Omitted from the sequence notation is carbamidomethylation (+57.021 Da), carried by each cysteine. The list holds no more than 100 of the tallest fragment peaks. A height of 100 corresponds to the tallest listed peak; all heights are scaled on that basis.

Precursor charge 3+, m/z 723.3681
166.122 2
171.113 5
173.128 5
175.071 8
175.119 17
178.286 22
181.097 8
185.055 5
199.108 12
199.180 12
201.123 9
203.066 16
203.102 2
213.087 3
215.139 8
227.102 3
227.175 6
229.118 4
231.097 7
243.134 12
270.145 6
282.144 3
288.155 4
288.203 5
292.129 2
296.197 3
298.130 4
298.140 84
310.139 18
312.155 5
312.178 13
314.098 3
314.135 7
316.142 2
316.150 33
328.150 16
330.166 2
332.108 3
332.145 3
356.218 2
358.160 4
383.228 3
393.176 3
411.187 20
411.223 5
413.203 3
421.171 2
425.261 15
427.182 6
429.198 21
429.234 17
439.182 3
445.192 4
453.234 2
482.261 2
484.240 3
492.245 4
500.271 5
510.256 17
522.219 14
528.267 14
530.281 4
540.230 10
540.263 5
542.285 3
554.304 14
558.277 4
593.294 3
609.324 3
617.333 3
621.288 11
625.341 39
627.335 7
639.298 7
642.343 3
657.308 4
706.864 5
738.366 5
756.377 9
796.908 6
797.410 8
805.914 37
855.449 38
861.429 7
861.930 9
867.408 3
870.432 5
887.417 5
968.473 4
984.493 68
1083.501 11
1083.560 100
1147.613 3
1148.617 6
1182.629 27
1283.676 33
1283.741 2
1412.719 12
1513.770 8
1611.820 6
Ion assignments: int VA 171.113; int SL-CO 173.128; a2 175.071; y1 175.119; int PT-H2O 181.097; b2-H2O 185.055; int PT 199.108; int LL-CO 199.180; int SL 201.123; b2 203.066; int TE-CO 203.102; int TE-H2O 213.087; int LE-CO 215.139; int EP 227.102; int LL 227.175; int VE 229.118; int TE 231.097; int LE 243.134; a3 288.155; b3-H2O 298.140; int EPT-H2O 310.139; int ETV-H2O 312.155; y2 312.178; int TET-H2O 314.135; b3 316.150; int EPT 328.150; int ETV 330.166; int TET 332.145; int LLE 356.218; b4-H2O 411.223; y3 425.261; int PTET 429.198; b4 429.234; y8-NH3 2+ 484.240; int PTETV 528.267; a5 530.281; b5-H2O 540.263; y9 2+ 542.285; y4 554.304; b5 558.277; y5 625.341; int PTETVV 627.335; y11 2+ 642.343; y12 2+ 706.864; b7-H2O 738.366; b7 756.377; y14-H2O 2+ 796.908; y14-H2O 2+ isotope 797.410; y14 2+ 805.914; y7 855.449; y15-H2O 2+ 861.429; y15-H2O 2+ isotope 861.930; b8-H2O 867.408; y15 2+ 870.432; y8 984.493; y9 1083.560; y10 1182.629; y11 1283.676; y12 1412.719; y13 1513.770
Rank 1: DSLLEPTETVVEMVAELHR
Estimated confidence: very strong, 99%
PTMs: none
Chemical formula: C93H154N24O33S
Precursor mass error: -0.3 ppm
Share of listed intensity explained: 79%
From protein: Nucleoid-associated protein YejK (yejK, Q8XE68)
Organism: Escherichia coli
Precursor neutral mass: 2167.082 Da
Order not shown by the fragments: D1-S2, M13-V14

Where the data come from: Source organism: Escherichia coli. Sample conditions: run type: fraction series; strain: K12; material: affinity pull-down eluate from cell lysate; genotype: SPA-tagged nusG; treatment: anti-FLAG pull-down, bait NusG; extract: sulfo-SDA crosslinked tryptic peptides, peptide size exclusion fraction; fraction: SEC fraction 08. Digestion: trypsin. Data acquired on Orbitrap Fusion Lumos.